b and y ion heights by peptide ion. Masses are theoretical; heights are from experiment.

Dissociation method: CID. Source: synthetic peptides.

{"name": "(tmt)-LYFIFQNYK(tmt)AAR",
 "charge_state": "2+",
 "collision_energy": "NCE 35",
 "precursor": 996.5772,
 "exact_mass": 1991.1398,
 "data": [[317.19,30,"y3"],[343.25,440,"b1"],[476.28,10,"y6++"],[506.32,450,"b2"],[540.31,30,"y7++"],[613.85,20,"y8++"],[653.39,850,"b3"],[670.39,120,"y9++"],[674.45,180,"y4"],[743.92,140,"y10++"],[766.47,800,"b4"],[825.45,300,"y11++"],[837.51,300,"y5"],[838.48,250,"b9++"],[874.00,190,"b10++"],[909.52,400,"b11++"],[913.54,370,"b5"],[951.56,750,"y6"],[1041.60,340,"b6"],[1079.62,390,"y7"],[1155.64,150,"b7"],[1226.68,1000,"y8"],[1318.70,110,"b8"],[1339.77,610,"y9"],[1486.84,750,"y10"],[1649.90,760,"y11"],[1675.96,200,"b9"],[1747.00,100,"b10"],[1818.04,290,"b11"]]}

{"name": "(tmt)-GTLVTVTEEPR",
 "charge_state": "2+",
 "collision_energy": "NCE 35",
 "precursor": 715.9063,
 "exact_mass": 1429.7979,
 "data": [[272.17,740,"y2"],[287.19,30,"b1"],[388.24,90,"b2"],[401.21,140,"y3"],[501.32,150,"b3"],[530.26,30,"y4"],[572.81,50,"y10++"],[600.39,270,"b4"],[631.30,70,"y5"],[701.44,160,"b5"],[730.37,50,"y6"],[800.51,160,"b6"],[831.42,200,"y7"],[901.56,120,"b7"],[930.49,160,"y8"],[1030.60,310,"b8"],[1043.57,90,"y9"],[1144.62,50,"y10"],[1159.64,1000,"b9"],[1256.69,30,"b10"]]}

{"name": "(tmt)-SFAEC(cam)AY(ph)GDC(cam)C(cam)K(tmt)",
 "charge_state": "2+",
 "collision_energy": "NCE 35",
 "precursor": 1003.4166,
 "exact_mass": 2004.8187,
 "data": [[317.20,70,"b1"],[376.28,200,"y1"],[464.27,180,"b2"],[535.31,200,"b3"],[536.31,110,"y2"],[591.73,10,"y7++"],[664.35,390,"b4"],[671.75,20,"y8++"],[696.34,1000,"y3"],[736.27,10,"y9++"],[771.78,20,"y10++"],[811.36,90,"y4"],[824.38,240,"b5"],[845.32,80,"y11++"],[868.39,320,"y5"],[895.42,200,"b6"],[1111.42,160,"y6"],[1138.45,170,"b7"],[1182.45,170,"y7"],[1195.47,60,"b8"],[1310.50,690,"b9"],[1342.48,120,"y8"],[1470.53,50,"b10"],[1471.53,50,"y9"],[1542.56,130,"y10"],[1630.56,70,"b11"],[1689.63,90,"y11"]]}

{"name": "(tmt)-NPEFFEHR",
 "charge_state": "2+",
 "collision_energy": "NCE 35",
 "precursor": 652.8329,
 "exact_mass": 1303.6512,
 "data": [[294.65,60,"y4++"],[312.18,580,"y2"],[344.21,330,"b1"],[441.27,30,"b2"],[565.78,80,"b7++"],[570.31,190,"b3"],[588.29,50,"y4"],[717.38,90,"b4"],[735.36,210,"y5"],[864.45,130,"b5"],[961.45,640,"y7"],[993.49,1000,"b6"],[1130.55,300,"b7"]]}